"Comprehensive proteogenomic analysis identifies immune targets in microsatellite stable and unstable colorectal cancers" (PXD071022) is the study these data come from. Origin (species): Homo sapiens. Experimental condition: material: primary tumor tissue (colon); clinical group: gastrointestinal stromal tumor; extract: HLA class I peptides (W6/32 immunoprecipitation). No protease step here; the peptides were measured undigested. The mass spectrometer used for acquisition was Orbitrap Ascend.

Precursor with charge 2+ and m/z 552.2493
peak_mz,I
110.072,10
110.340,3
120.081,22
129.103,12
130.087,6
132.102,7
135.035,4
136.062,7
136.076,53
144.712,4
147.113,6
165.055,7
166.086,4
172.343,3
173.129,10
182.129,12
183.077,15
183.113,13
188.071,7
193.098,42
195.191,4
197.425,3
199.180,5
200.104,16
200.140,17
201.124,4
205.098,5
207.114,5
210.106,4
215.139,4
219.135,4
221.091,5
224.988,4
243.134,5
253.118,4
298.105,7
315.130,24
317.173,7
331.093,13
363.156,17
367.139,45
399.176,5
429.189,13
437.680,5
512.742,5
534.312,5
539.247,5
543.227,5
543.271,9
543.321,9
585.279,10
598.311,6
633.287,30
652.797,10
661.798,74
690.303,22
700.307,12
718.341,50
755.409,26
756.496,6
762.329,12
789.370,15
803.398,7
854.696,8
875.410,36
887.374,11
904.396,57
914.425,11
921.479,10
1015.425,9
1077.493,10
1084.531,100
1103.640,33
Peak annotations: 110.072 immonium H; 120.081 immonium F; 183.077 b2-NH3; 200.104 b2; 205.098 y1; 298.105 b3-NH3; 315.130 b3; 399.176 internal FNH; 429.189 y3; 543.227 y4; 690.303 y5; 789.370 y6; 887.374 y7-NH3; 904.396 y7; 1015.425 y8-NH3
Peptide candidates: {"AQDVFNHSW": "99%"}
Mods: none | Calculated mass: 1102.4832 Da | Mass error: +0.8 ppm | Share of listed intensity explained: 22% | Protein: TATA box-binding protein-associated factor RNA polymerase I subunit A (TAF1A, Q15573) | Protein positions: 212-220 | Species: Homo sapiens | Measured neutral mass: 1102.484 Da